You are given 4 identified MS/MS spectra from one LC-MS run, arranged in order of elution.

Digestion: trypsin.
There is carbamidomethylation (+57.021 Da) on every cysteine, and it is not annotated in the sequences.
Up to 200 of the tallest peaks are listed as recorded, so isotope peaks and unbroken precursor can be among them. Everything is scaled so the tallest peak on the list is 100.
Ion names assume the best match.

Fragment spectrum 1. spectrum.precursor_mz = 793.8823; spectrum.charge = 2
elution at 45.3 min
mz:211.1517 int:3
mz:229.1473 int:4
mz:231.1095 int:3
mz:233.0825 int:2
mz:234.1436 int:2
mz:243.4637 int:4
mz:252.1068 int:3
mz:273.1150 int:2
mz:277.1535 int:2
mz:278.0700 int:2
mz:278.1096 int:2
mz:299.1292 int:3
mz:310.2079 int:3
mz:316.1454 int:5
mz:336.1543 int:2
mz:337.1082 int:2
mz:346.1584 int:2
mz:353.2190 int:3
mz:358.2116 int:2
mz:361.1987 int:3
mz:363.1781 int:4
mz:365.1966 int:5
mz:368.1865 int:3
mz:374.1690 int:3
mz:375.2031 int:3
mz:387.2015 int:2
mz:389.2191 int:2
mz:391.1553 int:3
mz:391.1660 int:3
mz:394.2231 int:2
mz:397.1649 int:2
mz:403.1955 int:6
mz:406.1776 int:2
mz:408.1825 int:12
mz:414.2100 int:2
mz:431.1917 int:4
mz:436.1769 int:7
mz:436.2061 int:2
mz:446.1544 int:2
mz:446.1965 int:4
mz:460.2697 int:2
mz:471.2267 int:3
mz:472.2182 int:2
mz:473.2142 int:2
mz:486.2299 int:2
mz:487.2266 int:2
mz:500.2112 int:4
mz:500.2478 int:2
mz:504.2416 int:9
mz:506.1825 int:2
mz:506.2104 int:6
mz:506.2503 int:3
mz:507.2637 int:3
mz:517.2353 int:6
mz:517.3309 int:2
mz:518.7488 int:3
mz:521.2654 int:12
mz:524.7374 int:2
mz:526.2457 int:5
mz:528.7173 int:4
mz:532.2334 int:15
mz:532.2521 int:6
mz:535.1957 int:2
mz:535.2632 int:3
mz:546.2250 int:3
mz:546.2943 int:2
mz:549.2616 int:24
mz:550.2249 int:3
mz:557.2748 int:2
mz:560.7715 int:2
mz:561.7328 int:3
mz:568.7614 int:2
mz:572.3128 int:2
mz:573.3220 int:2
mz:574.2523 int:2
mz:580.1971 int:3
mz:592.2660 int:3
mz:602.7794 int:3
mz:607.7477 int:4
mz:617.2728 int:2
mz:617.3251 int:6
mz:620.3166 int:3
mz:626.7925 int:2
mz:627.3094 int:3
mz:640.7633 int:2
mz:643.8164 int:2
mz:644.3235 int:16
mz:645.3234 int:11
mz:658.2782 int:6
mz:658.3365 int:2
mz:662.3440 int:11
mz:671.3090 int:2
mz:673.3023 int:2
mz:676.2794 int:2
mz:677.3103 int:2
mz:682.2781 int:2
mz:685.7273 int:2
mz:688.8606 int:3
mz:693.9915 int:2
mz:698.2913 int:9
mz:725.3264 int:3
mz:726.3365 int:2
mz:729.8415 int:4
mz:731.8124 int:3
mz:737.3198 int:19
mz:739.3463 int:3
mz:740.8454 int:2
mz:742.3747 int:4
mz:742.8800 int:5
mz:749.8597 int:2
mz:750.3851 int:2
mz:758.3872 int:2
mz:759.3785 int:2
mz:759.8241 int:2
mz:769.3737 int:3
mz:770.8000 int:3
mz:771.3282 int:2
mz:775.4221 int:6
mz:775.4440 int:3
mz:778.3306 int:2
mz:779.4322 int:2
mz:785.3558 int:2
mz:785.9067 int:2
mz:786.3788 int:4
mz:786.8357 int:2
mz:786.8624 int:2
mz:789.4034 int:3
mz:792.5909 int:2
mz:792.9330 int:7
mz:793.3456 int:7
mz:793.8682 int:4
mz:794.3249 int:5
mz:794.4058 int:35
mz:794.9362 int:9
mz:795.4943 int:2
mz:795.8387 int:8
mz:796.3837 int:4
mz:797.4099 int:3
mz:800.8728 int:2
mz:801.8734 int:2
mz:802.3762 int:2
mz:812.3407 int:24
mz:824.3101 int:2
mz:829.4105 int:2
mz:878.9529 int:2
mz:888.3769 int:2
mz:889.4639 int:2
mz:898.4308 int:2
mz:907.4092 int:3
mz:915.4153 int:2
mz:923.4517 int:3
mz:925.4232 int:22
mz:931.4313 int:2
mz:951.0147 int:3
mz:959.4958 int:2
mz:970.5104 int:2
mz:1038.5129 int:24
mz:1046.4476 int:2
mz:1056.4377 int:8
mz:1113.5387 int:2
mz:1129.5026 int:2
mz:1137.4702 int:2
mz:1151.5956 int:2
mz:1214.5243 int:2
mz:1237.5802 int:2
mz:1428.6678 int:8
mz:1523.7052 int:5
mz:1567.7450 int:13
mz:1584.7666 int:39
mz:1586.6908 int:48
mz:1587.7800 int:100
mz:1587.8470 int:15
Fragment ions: 234.1436 (y2), 363.1781 (y3), 526.2457 (y4), 698.2913 (y6), 812.3407 (y7), 925.4232 (y8), 1038.5129 (y9), 1151.5956 (y10), 1428.6678 (y12), 273.1150 (b3), 436.1769 (b4), 549.2616 (b5), 662.3440 (b6), 775.4440 (b7), 889.4639 (b8), 346.1584 (y3-NH3), 907.4092 (y8-H2O), 532.2334 (b5-NH3), 644.3235 (b6-H2O), 758.3872 (b7-NH3), 408.1825 (a4), 521.2654 (a5), 785.3558 (precursor-NH3²⁺), 645.3234 (b6-H2O isotope)
Shortlist: {"TGNYLLLNGDYESK": "firm, 99%"}
Chemical formula: C70H107N17O25
Error: -7.8 ppm
Bonds covered: 10 of 13
Neutral mass: 1585.750 Da

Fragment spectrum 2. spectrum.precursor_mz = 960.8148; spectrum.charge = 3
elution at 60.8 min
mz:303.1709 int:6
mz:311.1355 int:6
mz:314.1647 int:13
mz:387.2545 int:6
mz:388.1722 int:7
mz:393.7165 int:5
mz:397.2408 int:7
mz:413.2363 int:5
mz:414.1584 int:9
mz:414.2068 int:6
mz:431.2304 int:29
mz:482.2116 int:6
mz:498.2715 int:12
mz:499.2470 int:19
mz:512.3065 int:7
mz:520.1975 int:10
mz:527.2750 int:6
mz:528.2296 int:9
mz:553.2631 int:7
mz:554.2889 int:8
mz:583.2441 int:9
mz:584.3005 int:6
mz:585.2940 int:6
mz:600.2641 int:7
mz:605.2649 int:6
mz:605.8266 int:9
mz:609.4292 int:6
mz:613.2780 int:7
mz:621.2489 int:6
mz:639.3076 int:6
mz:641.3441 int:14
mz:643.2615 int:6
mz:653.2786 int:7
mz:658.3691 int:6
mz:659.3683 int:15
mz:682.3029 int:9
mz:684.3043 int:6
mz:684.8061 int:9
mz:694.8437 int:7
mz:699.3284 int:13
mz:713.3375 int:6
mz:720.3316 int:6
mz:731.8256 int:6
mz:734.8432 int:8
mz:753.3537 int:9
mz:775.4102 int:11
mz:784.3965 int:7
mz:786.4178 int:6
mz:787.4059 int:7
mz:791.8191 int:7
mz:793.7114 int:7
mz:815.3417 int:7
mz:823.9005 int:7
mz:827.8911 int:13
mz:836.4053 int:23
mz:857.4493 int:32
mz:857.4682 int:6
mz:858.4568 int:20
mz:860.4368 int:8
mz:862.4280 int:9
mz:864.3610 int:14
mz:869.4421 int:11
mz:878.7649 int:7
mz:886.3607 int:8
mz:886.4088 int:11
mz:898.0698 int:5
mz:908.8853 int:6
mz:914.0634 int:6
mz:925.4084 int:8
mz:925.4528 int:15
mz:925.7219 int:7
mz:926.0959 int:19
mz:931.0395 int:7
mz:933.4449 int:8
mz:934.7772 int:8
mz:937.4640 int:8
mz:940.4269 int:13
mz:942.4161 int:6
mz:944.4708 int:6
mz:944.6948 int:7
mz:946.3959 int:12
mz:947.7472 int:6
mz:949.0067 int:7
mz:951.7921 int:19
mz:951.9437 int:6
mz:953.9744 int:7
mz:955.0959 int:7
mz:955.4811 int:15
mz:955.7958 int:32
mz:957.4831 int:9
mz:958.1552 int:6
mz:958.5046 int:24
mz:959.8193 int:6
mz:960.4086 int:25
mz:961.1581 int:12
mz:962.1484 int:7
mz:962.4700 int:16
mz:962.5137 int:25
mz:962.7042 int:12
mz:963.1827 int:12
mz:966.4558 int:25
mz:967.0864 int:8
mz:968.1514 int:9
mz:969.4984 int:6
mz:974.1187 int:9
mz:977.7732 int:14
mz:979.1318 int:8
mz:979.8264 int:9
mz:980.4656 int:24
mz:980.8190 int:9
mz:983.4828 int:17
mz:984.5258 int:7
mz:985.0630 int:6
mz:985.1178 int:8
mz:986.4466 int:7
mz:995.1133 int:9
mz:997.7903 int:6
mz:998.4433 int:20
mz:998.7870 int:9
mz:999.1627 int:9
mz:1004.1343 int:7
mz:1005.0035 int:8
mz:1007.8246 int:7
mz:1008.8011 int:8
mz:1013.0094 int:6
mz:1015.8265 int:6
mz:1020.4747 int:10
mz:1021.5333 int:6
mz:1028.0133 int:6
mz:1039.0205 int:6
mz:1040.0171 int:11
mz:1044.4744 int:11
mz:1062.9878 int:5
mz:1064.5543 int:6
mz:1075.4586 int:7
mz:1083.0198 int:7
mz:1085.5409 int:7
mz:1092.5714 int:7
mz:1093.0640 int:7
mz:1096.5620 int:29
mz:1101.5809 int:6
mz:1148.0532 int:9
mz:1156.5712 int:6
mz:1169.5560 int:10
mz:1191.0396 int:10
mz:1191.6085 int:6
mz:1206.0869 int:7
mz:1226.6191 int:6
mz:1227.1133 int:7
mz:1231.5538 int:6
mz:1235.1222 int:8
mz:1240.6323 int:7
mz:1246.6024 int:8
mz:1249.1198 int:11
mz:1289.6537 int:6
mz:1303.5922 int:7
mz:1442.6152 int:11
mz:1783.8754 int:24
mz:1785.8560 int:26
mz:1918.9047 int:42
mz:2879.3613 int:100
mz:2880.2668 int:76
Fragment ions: 303.1709 (y2), 431.2304 (y3), 658.3691 (y5), 786.4178 (y6), 393.7165 (y6²⁺), 857.4493 (y7), 958.5046 (y8), 836.4053 (y15²⁺), 1191.6085 (y22²⁺), 314.1647 (b3), 499.2470 (b5), 699.3284 (b7), 983.4828 (b10), 1096.5620 (b11), 414.2068 (y3-NH3), 641.3441 (y5-NH3), 827.8911 (y15-NH3²⁺), 553.2631 (b6-NH3), 682.3029 (b7-NH3), 966.4558 (b10-NH3), 955.4811 (a10), 858.4568 (y7 isotope)
Shortlist: {"DVVANAEGQVIIGEVNQDATAQNIQQR": "good, 90%"}
Chemical formula: C119H198N38O45
Error: -5.1 ppm
Bonds covered: 12 of 26
Neutral mass: 2879.423 Da

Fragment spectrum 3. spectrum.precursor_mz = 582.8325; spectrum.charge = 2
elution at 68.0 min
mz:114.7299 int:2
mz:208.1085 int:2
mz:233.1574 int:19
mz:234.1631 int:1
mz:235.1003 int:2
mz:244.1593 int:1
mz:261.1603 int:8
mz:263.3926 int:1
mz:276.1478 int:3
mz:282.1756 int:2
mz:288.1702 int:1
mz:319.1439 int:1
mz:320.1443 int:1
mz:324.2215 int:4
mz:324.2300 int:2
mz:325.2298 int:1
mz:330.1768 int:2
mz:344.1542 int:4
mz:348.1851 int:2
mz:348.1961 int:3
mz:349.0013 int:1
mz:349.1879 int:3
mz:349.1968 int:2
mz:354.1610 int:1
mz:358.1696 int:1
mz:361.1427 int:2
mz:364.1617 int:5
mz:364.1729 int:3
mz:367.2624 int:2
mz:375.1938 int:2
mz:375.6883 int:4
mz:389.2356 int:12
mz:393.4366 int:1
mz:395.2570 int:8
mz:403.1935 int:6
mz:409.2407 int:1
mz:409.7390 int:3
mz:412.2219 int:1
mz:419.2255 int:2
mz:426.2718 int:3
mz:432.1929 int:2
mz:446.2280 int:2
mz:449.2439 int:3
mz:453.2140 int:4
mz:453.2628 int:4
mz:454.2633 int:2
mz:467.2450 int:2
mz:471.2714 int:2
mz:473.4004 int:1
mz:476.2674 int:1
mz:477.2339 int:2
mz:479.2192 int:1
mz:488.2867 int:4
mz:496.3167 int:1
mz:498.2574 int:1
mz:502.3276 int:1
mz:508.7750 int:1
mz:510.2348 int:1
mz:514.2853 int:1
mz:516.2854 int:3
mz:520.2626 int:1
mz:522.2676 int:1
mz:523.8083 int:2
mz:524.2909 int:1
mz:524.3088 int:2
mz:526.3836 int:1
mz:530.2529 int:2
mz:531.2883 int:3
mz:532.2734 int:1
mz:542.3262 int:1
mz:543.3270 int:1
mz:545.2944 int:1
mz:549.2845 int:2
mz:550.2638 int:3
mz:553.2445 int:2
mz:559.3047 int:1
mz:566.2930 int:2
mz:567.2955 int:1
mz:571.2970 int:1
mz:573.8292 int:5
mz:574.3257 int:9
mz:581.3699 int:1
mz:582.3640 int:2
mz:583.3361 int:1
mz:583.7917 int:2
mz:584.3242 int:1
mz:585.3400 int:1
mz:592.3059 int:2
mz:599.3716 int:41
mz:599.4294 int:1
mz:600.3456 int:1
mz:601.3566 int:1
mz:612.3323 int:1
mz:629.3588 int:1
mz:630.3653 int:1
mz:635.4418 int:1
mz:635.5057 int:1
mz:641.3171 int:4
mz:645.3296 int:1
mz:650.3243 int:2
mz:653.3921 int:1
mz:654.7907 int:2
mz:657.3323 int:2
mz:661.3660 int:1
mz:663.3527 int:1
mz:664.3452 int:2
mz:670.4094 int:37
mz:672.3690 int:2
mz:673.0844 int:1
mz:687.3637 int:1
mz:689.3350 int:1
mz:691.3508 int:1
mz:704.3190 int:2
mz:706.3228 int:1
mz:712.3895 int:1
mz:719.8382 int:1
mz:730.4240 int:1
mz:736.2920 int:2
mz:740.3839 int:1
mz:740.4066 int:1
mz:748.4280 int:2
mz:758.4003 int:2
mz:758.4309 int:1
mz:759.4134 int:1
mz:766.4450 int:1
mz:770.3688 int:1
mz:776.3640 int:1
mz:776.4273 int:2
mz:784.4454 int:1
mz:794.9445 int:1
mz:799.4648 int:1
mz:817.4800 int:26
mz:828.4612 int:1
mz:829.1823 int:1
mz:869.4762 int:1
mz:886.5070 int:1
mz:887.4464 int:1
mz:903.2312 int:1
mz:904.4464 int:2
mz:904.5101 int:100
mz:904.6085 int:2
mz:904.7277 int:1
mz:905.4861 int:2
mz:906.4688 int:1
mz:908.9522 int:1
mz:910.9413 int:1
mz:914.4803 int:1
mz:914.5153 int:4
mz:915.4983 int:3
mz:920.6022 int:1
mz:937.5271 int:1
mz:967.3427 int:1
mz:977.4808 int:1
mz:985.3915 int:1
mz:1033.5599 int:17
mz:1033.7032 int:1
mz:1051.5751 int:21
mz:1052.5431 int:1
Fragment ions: 389.2356 (y3), 502.3276 (y4), 599.3716 (y5), 670.4094 (y6), 817.4800 (y7), 409.2407 (y7²⁺), 904.5101 (y8), 1051.5751 (y9), 261.1603 (b2), 348.1961 (b3), 566.2930 (b5), 663.3527 (b6), 776.4273 (b7), 653.3921 (y6-NH3), 799.4648 (y7-H2O), 886.5070 (y8-H2O), 1033.5599 (y9-H2O), 330.1768 (b3-H2O), 645.3296 (b6-H2O), 758.4309 (b7-H2O), 573.8292 (precursor-H2O²⁺), 574.3257 (precursor-NH3²⁺), 403.1935 (SFAP internal), 453.2140 (FSFA internal), 349.1968 (b3 isotope), 567.2955 (b5 isotope)
Shortlist: {"IFSFAPILEK": "firm, 99%"}
Chemical formula: C58H89N11O14
Error: -7.4 ppm
Bonds covered: 7 of 9
Neutral mass: 1163.650 Da

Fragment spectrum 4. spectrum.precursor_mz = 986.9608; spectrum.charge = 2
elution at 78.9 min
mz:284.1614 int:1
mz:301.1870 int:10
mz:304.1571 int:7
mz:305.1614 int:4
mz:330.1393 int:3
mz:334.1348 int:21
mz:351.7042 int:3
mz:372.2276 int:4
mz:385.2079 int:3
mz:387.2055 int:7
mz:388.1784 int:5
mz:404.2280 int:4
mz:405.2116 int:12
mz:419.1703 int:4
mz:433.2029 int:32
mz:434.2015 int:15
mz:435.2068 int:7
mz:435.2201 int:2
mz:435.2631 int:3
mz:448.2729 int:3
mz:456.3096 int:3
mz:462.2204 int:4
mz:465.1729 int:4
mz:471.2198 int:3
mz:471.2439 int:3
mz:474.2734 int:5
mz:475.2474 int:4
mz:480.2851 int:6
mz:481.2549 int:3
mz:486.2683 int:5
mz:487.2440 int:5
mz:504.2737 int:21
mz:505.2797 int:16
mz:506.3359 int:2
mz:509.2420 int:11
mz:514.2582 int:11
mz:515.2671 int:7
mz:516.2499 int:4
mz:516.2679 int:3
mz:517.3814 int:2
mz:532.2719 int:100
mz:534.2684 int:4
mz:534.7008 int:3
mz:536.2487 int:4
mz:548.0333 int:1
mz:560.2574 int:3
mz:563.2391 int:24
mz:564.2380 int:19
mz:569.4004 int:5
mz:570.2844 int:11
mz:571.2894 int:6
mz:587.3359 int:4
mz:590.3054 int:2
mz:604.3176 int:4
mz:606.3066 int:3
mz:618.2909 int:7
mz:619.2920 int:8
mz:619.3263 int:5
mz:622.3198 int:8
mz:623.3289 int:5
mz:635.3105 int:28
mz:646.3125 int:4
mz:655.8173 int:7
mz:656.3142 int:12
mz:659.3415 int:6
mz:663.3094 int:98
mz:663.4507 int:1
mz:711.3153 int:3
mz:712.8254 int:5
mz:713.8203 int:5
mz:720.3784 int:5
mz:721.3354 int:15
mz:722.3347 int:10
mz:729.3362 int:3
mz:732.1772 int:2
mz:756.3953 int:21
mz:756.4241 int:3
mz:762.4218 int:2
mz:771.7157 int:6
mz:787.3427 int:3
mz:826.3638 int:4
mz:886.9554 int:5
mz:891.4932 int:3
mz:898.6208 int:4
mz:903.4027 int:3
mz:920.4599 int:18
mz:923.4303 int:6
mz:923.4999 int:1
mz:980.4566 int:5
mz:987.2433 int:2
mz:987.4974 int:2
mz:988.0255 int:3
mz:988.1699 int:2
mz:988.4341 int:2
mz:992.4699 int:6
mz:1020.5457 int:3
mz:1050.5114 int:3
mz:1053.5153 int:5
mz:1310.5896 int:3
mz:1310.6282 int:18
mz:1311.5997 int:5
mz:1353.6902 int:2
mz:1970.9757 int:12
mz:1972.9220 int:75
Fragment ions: 659.3415 (y6), 756.3953 (y7), 1050.5114 (y9), 1310.6282 (y11), 655.8173 (y11²⁺), 721.3354 (y12²⁺), 334.1348 (b3), 433.2029 (b4), 532.2719 (b5), 663.3094 (b6), 923.4303 (b8), 712.8254 (y12-NH3²⁺), 514.2582 (b5-H2O), 405.2116 (a4), 1972.9220 (precursor)
Shortlist: {"EGFVVMPYMYPDLNAAR": "good, 90%"}
Chemical formula: C90H133N21O25S2
Error: -7.7 ppm
Bonds covered: 7 of 16
Neutral mass: 1971.907 Da